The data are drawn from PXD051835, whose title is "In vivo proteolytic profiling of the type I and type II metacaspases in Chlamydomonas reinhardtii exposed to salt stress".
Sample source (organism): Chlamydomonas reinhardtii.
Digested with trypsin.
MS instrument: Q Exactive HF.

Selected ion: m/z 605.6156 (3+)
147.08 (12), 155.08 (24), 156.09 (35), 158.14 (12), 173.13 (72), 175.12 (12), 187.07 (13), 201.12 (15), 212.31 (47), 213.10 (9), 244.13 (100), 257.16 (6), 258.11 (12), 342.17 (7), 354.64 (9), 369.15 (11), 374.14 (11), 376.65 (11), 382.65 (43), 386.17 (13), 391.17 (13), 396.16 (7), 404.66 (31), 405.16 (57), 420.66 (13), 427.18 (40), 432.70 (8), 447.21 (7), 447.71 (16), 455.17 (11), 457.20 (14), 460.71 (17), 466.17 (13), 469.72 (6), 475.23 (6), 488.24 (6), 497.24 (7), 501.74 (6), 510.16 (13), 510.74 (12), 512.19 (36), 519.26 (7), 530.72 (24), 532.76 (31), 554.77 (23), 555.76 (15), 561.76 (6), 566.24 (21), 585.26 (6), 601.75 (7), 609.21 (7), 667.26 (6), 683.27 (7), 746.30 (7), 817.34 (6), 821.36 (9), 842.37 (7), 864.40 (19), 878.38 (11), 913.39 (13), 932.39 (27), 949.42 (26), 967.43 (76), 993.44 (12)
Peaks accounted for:
y2 147.08
y3 244.13
b2 187.07
b4 386.17
b5 457.20
b6 585.26
b9 842.37
Potential peptides:
1) DAAQAQADAAM(ox)AAAAAGVPGA | 90%
PTMs: oxidation on M11; Calculated mass: 1813.8265 Da; Matched intensity: 14%; Cleavages seen: 7 of 20; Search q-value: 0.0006; Taxon: Chlamydomonas reinhardtii; Precursor neutral mass: 1813.825 Da; Order not fixed by the main ion series: D1-A2, A3-Q4, A7-A9, A10-V18, G20-A21